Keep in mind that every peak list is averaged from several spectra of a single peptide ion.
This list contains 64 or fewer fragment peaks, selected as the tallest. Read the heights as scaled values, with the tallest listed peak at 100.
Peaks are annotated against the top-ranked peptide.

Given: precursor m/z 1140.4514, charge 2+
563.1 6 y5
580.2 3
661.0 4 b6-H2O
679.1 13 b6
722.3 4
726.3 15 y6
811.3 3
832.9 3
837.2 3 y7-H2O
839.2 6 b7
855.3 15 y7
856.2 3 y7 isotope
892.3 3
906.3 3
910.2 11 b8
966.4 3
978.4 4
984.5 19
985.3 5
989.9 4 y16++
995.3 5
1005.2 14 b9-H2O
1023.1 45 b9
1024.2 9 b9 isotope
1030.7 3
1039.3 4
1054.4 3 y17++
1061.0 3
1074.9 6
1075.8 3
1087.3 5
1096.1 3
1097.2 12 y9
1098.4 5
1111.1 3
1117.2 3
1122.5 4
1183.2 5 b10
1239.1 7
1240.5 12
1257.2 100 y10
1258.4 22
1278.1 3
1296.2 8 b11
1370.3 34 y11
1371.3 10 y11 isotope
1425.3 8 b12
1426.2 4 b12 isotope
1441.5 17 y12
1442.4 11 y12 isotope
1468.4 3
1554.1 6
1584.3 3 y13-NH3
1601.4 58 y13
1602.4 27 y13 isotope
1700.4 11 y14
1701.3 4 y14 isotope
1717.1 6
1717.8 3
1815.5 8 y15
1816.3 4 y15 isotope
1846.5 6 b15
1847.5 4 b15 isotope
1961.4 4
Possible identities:
- GDEYDVC[+57.0215]AIC[+57.0215]LEEYEDGDK (99%)
Mods: carbamidomethylation on C7 and carbamidomethylation on C10; Cleavages seen: 14 of 18; From protein: E3 ubiquitin-protein ligase RNF13 (Rnf13, Q66HG0); Taxon: Rattus norvegicus

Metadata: The biological source of the sample is Rattus norvegicus. Fragmentation | CID. Fragments were measured at unit resolution, so match them within 0.5 m/z.